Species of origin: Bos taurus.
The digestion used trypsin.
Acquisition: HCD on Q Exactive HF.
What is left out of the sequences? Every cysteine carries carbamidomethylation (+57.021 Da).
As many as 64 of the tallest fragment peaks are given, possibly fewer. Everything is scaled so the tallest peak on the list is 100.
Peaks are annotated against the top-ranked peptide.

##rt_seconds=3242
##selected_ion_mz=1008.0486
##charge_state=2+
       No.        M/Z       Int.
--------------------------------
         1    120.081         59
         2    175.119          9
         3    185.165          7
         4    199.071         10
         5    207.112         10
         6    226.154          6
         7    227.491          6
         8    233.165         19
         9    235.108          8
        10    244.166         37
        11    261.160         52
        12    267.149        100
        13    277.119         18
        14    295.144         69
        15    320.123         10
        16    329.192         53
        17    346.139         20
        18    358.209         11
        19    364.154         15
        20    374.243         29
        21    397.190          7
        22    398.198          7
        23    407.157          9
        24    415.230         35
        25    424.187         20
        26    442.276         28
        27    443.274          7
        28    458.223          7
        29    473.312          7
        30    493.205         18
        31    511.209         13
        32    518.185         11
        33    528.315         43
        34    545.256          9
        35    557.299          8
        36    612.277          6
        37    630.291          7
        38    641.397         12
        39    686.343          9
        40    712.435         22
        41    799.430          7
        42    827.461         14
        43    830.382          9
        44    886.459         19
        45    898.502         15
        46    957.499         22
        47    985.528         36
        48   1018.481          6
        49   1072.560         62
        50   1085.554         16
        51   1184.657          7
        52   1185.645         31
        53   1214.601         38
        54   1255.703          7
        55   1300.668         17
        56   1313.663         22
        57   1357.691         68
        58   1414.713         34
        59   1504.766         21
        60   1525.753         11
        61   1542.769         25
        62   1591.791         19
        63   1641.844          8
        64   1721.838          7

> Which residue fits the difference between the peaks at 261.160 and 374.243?
The observed gap, 113.083, agrees with the residue mass of leucine or isoleucine (L/I), 113.084.

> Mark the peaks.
{"120.081": "imm. F", "175.119": "y1", "233.165": "a2", "261.160": "b2", "329.192": "y3", "374.243": "b3", "442.276": "y4", "458.223": "internal QTVE", "473.312": "b4", "557.299": "y5", "686.343": "y6", "799.430": "y7", "886.459": "y8", "957.499": "y9", "1085.554": "y10", "1214.601": "y11", "1313.663": "y12", "1414.713": "y13", "1525.753": "y14-NH3", "1542.769": "y14", "1641.844": "y15"}

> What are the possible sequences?
1. LFLVQTVEQASLEDIPGR: 0.99

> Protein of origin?
Latexin (LXN, A0AAA9T613), residues 31 to 48.

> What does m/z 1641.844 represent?
Ion: y15. m/z: 1641.844. Corresponds to the last 15 residues (VQTVEQASLEDIPGR), charge 1+.

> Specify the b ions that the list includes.
b2, b3 and b4.